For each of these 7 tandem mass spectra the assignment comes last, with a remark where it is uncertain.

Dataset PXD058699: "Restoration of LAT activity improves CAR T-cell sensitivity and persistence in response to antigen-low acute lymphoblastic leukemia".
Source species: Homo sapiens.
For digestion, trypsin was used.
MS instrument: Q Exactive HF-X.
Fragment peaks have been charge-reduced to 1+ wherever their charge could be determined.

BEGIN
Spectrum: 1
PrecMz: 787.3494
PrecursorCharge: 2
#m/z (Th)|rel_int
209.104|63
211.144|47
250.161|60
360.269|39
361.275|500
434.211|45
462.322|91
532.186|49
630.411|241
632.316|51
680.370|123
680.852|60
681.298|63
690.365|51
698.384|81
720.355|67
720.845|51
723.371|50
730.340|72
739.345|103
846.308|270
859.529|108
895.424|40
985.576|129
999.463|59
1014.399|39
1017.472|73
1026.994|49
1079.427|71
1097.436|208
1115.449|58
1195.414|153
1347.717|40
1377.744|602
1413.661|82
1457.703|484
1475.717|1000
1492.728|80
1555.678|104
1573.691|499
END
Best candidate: R(+6)SS(ph)DTSGS(ph)PATPLK(+4) - possible or R(+6)S(ph)SDTSGS(ph)PATPLK(+4) - unlikely or R(+6)SS(ph)DTS(ph)GSPATPLK(+4) - unlikely or R(+6)SS(ph)DT(ph)SGSPATPLK(+4) - unlikely
The site of the modification is ambiguous.
Ion assignments (first sequence): y3 361.275 | y4 462.322 | y6 630.411 | b2 250.161 | b4 532.186 | b4-98 434.211 | b8-98 846.308 | b10-98 1014.399 | b11-98 1115.449 | b11-18 1195.414 | prec 1573.691

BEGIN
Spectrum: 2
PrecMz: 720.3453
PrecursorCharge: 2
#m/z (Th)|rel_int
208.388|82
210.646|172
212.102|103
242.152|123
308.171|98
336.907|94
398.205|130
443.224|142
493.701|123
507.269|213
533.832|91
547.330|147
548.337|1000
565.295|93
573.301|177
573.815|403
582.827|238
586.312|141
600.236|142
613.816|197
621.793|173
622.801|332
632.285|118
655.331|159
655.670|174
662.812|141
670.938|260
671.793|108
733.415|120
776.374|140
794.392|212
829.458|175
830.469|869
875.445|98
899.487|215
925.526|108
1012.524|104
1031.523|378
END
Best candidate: LGASNS(ph)PGQPNSVK(+4) - probable
Ion assignments: y5 548.337 | y7 733.415 | y8 830.469 | b3 242.152 | b5 443.224 | y9-98 899.487 | y10-98(2+) 507.269 | y12-98(2+) 586.312 | int(PNSV) 398.205

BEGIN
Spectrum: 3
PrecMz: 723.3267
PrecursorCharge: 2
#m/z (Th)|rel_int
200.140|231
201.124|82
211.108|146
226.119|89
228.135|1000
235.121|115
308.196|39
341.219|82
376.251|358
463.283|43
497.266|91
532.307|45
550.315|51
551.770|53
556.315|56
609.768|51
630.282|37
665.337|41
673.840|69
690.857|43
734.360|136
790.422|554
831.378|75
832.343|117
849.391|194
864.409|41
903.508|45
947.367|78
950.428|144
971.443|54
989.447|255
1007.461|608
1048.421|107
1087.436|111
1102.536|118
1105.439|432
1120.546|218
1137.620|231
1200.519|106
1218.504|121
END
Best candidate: LNLGTDS(ph)DSSPQK(+4) - probable or LNLGTDSDS(ph)SPQK(+4) - unlikely
The site of the modification is ambiguous.
Ion assignments (first sequence): y3 376.251 | y4 463.283 | y5 550.315 | y6 665.337 | y7 832.343 | y8 947.367 | y9 1048.421 | y10 1105.439 | y11(2+) 609.768 | b2 228.135 | b3 341.219 | y5-18 532.307 | y7-98 734.360 | y8-98 849.391 | y9-98 950.428 | y10-98 1007.461 | y10-18 1087.436 | y11-98 1120.546 | y11-18 1200.519 | b2-17 211.108 | a2 200.140 | int(PQ) 226.119

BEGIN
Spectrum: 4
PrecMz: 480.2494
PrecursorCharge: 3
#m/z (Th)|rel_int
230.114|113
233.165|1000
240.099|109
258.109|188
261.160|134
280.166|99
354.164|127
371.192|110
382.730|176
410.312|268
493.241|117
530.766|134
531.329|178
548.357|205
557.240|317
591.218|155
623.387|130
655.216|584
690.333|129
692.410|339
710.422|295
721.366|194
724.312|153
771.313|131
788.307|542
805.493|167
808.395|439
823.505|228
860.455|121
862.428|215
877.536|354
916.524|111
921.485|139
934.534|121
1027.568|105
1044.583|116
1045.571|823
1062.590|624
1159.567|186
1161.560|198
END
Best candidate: FIQELSGSS(ph)PK(+4)R(+6) - probable or FIQELSGS(ph)SPK(+4)R(+6) - unlikely
The site of the modification is ambiguous.
Ion assignments (first sequence): y3 410.312 | y6 721.366 | y7 808.395 | y8 921.485 | b2 261.160 | b8 862.428 | y6-98 623.387 | y7-98 710.422 | y8-98 823.505 | y10-17 1161.560 | a2 233.165 | int(IQE) 371.192

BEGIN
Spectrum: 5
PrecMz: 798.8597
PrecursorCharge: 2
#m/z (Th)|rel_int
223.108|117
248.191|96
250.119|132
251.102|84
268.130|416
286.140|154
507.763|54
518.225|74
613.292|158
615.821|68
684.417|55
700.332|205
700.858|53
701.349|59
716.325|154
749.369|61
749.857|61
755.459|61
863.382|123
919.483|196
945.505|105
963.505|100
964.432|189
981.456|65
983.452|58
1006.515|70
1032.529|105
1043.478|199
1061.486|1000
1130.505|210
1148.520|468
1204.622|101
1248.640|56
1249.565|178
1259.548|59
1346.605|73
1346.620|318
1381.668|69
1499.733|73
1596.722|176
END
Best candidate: YSPTSPTYSPTS(ph)PK(+4) - probable or YSPTSPTYSPT(ph)SPK(+4) - unlikely
The site of the modification is ambiguous.
Ion assignments (first sequence): y2 248.191 | y5 613.292 | y7 863.382 | y8 964.432 | y9 1061.486 | y10 1148.520 | y11 1249.565 | y12 1346.620 | b2 251.102 | y9-98 963.505 | y9-18 1043.478 | y10-18 1130.505 | y12-98 1248.640 | b5-18 518.225 | b7-18 716.325 | a2 223.108 | prec 1596.722 | int(SPT-18) 268.130 | int(SPT) 286.140

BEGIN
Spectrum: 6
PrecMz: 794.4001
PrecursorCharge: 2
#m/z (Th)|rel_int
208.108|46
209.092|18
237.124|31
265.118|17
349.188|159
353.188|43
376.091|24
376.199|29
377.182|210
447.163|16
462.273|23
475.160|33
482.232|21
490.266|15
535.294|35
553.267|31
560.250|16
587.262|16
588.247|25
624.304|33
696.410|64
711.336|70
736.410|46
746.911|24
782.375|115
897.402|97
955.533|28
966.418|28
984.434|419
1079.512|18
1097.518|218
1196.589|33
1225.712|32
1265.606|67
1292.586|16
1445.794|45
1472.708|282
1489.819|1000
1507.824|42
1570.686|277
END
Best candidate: TYSLGSALR(+6)PS(ph)TSR(+6) - unlikely or TYSLGSALR(+6)PSTS(ph)R(+6) - unlikely or TYSLGSALR(+6)PST(ph)SR(+6) - unlikely
The site of the modification is ambiguous.
Ion assignments (first sequence): y8(2+) 490.266 | b2 265.118 | b9 955.533 | y5-98 535.294 | y12-98 1225.712 | a2 237.124

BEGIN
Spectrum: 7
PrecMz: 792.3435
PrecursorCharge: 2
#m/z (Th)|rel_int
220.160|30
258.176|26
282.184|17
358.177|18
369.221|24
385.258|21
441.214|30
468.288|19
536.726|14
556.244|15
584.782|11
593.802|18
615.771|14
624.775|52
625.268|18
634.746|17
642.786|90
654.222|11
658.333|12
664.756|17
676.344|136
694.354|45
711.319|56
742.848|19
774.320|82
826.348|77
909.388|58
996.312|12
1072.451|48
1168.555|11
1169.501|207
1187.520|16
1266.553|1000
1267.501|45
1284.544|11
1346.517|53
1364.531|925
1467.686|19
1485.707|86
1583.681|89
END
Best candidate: SK(+4)PPYT(ph)DY(ph)VSTR(+6) - confident
Ion assignments: y2 282.184 | y3 369.221 | y4 468.288 | y5 711.319 | y6 826.348 | y10 1364.531 | b2 220.160 | y7-98 909.388 | y8-98 1072.451 | y8-98(2+) 536.726 | y9-98 1169.501 | y10-98 1266.553 | y10-18 1346.517 | prec 1583.681 | int(PPY) 358.177 | int(PPYT(ph)D) 654.222